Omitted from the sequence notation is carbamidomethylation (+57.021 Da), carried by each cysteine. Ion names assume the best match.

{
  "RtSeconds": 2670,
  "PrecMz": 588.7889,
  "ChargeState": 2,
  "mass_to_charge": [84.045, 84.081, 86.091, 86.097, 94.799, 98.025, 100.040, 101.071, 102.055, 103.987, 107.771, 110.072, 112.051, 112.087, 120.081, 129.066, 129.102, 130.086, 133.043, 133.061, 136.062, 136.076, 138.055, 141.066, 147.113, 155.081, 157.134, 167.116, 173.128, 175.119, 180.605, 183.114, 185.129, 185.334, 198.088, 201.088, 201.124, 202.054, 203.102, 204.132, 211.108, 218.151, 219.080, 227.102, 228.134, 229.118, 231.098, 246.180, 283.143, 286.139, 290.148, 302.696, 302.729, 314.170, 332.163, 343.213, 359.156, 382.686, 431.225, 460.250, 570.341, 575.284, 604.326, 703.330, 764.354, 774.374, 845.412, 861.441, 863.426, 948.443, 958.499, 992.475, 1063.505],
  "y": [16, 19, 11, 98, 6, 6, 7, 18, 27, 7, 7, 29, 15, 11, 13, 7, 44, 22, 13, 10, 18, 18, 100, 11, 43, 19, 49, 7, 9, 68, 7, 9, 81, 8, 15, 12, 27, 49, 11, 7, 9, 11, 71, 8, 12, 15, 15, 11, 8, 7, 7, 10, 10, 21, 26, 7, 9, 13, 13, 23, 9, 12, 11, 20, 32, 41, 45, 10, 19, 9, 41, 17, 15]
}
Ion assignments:
y1 +R: 175.119
y2 +D: 290.148
y4 +VA: 460.250
y5 +D: 575.284
y6 +Q: 703.330
y7 +A: 774.374
y8 +A: 845.412
y9 +L: 958.499
b2 +AM[+15.9949]: 219.080
b3 +L: 332.163
b2-CH4SO: 155.081
int. DVA: 286.139
immonium Q-NH3: 84.045
immonium L/I: 86.097
immonium Q: 101.071
immonium R-NH3: 112.087
Best hit: AM[+15.9949]LAAQDVADR (99%)
Modified residues: oxidation on M2; Calculated mass: 1175.5605 Da; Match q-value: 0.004; Species: Caenorhabditis elegans; Precursor neutral mass: 1175.563 Da; Residues the ladder does not order: A1-M2, V8-A9

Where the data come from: Organisms in this study: Caenorhabditis elegans and Homo sapiens. The enzyme used for digestion was trypsin. Run on Q Exactive HF, fragmented with HCD.